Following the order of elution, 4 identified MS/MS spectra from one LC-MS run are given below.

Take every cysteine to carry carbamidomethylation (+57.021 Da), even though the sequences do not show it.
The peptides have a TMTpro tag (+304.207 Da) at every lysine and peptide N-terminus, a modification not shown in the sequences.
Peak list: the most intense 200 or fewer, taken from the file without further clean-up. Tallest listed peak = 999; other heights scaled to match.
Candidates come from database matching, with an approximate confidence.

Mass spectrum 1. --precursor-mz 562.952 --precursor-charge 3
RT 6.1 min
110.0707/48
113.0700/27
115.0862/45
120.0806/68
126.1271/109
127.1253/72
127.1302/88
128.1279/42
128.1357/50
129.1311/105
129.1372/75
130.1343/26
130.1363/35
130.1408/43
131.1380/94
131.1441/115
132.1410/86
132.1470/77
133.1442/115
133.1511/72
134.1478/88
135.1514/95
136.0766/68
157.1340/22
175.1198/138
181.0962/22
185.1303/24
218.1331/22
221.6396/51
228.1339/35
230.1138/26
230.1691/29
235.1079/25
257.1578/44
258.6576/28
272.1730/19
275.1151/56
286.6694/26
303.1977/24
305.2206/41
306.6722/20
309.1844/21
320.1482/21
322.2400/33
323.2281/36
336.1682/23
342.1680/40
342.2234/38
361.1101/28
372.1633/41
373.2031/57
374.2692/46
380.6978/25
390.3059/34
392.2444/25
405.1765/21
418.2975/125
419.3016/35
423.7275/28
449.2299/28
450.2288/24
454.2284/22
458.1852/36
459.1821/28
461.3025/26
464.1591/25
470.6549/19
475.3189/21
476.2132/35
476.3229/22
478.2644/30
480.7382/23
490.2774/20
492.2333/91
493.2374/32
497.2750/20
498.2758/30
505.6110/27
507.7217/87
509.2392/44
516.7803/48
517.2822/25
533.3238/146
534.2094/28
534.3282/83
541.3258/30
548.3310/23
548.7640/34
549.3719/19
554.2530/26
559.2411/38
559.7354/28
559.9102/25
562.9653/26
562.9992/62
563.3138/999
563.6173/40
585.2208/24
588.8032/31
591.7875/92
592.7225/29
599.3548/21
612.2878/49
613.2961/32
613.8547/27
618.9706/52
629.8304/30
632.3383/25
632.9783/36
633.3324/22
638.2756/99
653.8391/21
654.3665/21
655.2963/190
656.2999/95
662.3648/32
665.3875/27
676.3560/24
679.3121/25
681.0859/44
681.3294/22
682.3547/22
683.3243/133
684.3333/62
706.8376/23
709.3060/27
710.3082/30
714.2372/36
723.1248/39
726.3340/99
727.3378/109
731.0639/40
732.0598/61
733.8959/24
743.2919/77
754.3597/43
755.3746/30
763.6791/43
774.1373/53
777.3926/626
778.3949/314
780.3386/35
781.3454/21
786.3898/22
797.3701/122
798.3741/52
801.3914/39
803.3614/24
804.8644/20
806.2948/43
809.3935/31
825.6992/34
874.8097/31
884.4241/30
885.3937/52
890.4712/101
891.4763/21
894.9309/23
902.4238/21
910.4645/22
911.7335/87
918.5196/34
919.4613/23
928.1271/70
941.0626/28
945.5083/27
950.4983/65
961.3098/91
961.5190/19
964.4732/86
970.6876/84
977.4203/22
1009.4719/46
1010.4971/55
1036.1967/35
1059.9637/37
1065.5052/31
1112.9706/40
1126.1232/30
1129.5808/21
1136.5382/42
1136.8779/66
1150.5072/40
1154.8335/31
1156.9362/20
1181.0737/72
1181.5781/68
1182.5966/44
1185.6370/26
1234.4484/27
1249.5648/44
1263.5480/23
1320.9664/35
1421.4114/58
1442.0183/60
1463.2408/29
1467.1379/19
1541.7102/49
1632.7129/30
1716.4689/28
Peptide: LDEDLAAYCR(+0.98)R
How sure: 90%
Ion assignments:
mz,ion
777.3926,b4
778.3949,b4 13C
655.2963,y4
533.3238,b2
175.1198,y1
418.2975,b1
797.3701,y6
131.1441,reporter ion
133.1442,reporter ion
126.1271,reporter ion
129.1311,reporter ion
890.4712,b5
726.3340,y5
638.2756,y4-NH3
656.2999,y4 13C
135.1514,reporter ion
131.1380,reporter ion
492.2333,y3
134.1478,reporter ion
127.1302,reporter ion
132.1410,reporter ion
534.3282,b2 13C
132.1470,reporter ion
129.1372,reporter ion
127.1253,reporter ion
133.1511,reporter ion
136.0766,immonium Y
798.3741,y6 13C
128.1357,reporter ion
130.1408,reporter ion
128.1279,reporter ion
419.3016,b1 13C
130.1363,reporter ion
780.3386,y6-NH3
390.3059,a1
662.3648,b3
493.2374,y3 13C
709.3060,y5-NH3
130.1343,reporter ion
781.3454,y6-NH3 13C
891.4763,b5 13C
961.5190,b6

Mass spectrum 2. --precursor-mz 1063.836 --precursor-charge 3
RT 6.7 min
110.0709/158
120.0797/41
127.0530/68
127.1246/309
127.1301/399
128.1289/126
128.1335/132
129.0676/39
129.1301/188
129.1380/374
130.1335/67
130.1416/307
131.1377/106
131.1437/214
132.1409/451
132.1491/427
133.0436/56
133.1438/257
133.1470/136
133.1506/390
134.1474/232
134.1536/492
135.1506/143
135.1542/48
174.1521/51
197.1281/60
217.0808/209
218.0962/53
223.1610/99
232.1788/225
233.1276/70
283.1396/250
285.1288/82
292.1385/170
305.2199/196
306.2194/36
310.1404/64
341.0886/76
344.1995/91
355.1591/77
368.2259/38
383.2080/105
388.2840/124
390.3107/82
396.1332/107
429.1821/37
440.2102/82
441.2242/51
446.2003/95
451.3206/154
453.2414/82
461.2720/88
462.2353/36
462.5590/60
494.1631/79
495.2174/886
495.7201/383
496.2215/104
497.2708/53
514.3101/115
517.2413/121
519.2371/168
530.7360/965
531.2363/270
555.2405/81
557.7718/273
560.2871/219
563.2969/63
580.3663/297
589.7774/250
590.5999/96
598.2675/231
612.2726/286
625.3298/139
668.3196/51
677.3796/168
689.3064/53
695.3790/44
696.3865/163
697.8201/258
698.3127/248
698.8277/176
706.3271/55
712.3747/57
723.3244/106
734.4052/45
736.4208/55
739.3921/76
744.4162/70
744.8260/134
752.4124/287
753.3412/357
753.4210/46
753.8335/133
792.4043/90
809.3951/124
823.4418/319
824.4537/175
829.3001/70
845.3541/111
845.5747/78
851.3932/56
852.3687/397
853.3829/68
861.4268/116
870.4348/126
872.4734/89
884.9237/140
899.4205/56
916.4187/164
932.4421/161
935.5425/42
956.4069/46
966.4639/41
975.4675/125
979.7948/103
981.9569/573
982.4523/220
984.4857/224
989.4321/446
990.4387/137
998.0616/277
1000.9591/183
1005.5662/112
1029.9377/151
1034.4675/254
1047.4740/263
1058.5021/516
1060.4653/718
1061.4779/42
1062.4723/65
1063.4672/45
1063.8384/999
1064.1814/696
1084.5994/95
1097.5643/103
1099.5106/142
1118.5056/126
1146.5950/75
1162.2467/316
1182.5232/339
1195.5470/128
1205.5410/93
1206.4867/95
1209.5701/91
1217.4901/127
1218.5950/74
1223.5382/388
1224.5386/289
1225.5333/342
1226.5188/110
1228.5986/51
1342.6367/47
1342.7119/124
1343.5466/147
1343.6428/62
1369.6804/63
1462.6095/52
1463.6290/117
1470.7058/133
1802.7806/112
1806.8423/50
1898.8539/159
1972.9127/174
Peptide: EECEHAYPGQITQNMLCAGDEK via the M+1 peak
How sure: 85%
Not ruled out: EECEHAYPGQITQN(+0.98)MLCAGDEK, 10%
The 1 Da shift has two readings: isotope or deamidation.
Ion assignments for the leading candidate:
mz,ion
530.7360,b6²⁺
495.2174,b5²⁺
1060.4653,b6
134.1536,reporter ion
132.1409,reporter ion
989.4321,b5
132.1491,reporter ion
127.1301,reporter ion
852.3687,b4
133.1506,reporter ion
1223.5382,b7
495.7201,b5²⁺ 13C
129.1380,reporter ion
753.3412,b10²⁺
1225.5333,b7 13C2
823.4418,y5
127.1246,reporter ion
130.1416,reporter ion
580.3663,y2
1224.5386,b7 13C
752.4124,y4
612.2726,b7²⁺
531.2363,b6²⁺ 13C
133.1438,reporter ion
283.1396,PGQ internal
134.1474,reporter ion
131.1437,reporter ion
129.1301,reporter ion
677.3796,y3-H2O
696.3865,y3 13C
110.0709,immonium H
451.3206,y1
135.1506,reporter ion
625.3298,PGQITQ internal
990.4387,b5 13C
133.1470,reporter ion
744.8260,b10-NH3²⁺
128.1335,reporter ion
128.1289,reporter ion
131.1377,reporter ion
723.3244,b3
496.2215,b5²⁺ 13C2
446.2003,YPGQ internal
1205.5410,b7-H2O
1209.5701,y8-H2O
130.1335,reporter ion
563.2969,b2
133.0436,immonium C(cam)
851.3932,b12-H2O²⁺
497.2708,PGQIT internal
689.3064,b9²⁺
135.1542,reporter ion
753.4210,y4 13C
734.4052,y4-H2O
695.3790,y3
1061.4779,b6 13C
966.4639,y6-NH3

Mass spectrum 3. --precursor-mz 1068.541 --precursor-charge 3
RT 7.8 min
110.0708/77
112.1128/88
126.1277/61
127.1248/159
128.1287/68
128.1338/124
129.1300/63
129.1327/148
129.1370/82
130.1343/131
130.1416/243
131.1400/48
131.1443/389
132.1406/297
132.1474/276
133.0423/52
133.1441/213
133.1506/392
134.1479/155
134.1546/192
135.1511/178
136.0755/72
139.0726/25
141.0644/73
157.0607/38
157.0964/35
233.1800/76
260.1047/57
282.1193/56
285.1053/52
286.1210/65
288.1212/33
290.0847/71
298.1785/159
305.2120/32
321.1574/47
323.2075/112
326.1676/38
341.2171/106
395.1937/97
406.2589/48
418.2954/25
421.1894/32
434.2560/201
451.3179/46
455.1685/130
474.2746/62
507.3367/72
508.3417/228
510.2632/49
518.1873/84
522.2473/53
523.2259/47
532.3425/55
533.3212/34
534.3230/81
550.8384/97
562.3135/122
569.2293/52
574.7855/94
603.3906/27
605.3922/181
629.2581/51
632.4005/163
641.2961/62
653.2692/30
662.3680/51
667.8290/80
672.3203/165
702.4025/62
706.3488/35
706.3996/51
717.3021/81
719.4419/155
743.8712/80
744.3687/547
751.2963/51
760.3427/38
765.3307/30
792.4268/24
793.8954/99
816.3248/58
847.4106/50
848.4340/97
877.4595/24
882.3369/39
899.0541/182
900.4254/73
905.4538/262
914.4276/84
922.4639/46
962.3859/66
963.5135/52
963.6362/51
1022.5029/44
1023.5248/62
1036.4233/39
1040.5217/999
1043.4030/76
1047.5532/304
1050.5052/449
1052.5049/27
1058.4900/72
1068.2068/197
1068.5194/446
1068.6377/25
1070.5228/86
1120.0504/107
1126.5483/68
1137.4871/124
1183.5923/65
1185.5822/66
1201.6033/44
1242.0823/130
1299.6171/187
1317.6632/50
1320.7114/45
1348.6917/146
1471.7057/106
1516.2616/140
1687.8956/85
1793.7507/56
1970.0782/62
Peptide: EVVCEEPLSPATVPGMHTEDNPGK via the M+2 peak
How sure: 99%
Ion assignments:
mz,ion
744.3687,y11²⁺ 13C
1050.5052,b6
133.1506,reporter ion
131.1443,reporter ion
132.1406,reporter ion
132.1474,reporter ion
130.1416,reporter ion
508.3417,y2
133.1441,reporter ion
434.2560,b1
134.1546,reporter ion
605.3922,y3
135.1511,reporter ion
632.4005,b3
127.1248,reporter ion
719.4419,y4
134.1479,reporter ion
129.1327,reporter ion
130.1343,reporter ion
1242.0823,b20²⁺
128.1338,reporter ion
1120.0504,b18²⁺
518.1873,VCEE internal
129.1370,reporter ion
534.3230,b2 13C
743.8712,y11²⁺
110.0708,immonium H
128.1287,reporter ion
1183.5923,y8-H2O
286.1210,PGM internal
129.1300,reporter ion
702.4025,y4-NH3
126.1277,reporter ion
963.5135,y6
133.0423,immonium C(cam)
131.1400,reporter ion
406.2589,a1
451.3179,y1
1201.6033,y8
533.3212,b2
305.2120,tag ion
653.2692,PGMHTE internal
792.4268,b4

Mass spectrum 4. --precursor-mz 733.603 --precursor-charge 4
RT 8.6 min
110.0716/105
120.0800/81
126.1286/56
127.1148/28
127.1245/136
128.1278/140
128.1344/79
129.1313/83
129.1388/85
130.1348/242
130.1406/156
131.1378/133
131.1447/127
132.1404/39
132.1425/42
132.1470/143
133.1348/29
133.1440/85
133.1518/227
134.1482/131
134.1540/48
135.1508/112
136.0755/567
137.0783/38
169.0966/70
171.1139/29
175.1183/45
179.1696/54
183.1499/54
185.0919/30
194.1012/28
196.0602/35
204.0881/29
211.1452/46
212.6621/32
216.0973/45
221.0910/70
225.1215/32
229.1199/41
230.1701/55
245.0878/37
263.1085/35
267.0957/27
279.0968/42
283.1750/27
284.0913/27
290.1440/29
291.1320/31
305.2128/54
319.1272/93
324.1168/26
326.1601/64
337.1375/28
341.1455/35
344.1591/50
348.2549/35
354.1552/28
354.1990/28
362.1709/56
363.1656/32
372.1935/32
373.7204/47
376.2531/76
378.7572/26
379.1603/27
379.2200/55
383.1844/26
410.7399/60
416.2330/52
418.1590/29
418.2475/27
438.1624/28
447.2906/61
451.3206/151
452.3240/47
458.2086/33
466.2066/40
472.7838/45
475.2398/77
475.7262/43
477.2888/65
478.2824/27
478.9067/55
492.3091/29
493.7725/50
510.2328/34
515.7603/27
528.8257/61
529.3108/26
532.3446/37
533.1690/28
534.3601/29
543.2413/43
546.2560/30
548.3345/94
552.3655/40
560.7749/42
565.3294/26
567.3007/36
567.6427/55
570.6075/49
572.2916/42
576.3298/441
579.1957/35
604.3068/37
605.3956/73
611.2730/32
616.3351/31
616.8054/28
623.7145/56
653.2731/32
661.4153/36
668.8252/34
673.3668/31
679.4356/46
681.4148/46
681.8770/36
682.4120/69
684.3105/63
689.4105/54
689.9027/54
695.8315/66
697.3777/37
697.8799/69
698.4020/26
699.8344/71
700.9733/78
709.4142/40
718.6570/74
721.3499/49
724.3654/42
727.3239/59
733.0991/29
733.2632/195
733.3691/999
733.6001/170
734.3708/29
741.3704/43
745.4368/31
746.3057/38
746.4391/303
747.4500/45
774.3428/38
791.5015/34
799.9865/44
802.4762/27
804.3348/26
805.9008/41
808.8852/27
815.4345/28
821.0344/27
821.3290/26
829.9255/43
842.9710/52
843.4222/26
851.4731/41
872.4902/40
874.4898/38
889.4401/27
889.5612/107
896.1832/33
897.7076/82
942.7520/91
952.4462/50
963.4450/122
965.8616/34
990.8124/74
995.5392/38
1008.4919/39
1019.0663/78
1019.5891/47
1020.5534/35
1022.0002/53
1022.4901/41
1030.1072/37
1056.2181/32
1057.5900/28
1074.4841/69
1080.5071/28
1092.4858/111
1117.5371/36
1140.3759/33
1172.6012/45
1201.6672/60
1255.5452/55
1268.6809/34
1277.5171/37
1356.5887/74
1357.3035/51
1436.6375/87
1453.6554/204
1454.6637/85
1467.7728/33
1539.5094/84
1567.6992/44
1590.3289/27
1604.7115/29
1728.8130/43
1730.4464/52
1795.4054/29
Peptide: AAEIGYEDPINPTYEATNAMYHR via the M+1 peak
How sure: 99%
Ion assignments:
mz,ion
136.0755,immonium Y
576.3298,b3
746.4391,b5
130.1348,reporter ion
133.1518,reporter ion
1453.6554,y12
130.1406,reporter ion
132.1470,reporter ion
128.1278,reporter ion
127.1245,reporter ion
131.1378,reporter ion
134.1482,reporter ion
131.1447,reporter ion
963.4450,y8
135.1508,reporter ion
1092.4858,y9
110.0716,immonium H
548.3345,a3
1436.6375,y12-NH3
129.1388,reporter ion
133.1440,reporter ion
1454.6637,y12 13C
129.1313,reporter ion
128.1344,reporter ion
475.2398,y3
376.2531,b1
1356.5887,y11
1074.4841,y9-H2O
447.2906,b2
727.3239,y12²⁺
362.1709,PTY internal
126.1286,reporter ion
1255.5452,y10
689.4105,b4
305.2128,tag ion
344.1591,PTY-H2O internal
134.1540,reporter ion
175.1183,y1
1567.6992,y13
132.1425,reporter ion
132.1404,reporter ion
137.0783,immonium Y 13C
774.3428,y6-NH3
661.4153,a4
348.2549,a1
458.2086,y3-NH3

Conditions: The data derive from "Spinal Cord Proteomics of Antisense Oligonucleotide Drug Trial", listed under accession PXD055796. The sample material stems from Homo sapiens. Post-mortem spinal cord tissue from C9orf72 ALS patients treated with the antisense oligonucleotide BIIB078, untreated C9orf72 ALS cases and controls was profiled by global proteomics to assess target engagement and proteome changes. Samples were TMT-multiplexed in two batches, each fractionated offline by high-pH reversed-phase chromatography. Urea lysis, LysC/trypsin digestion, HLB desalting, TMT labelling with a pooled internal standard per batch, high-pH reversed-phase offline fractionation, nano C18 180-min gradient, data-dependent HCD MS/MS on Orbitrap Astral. Cleavage enzyme: trypsin. Instrument: Orbitrap Astral, HCD.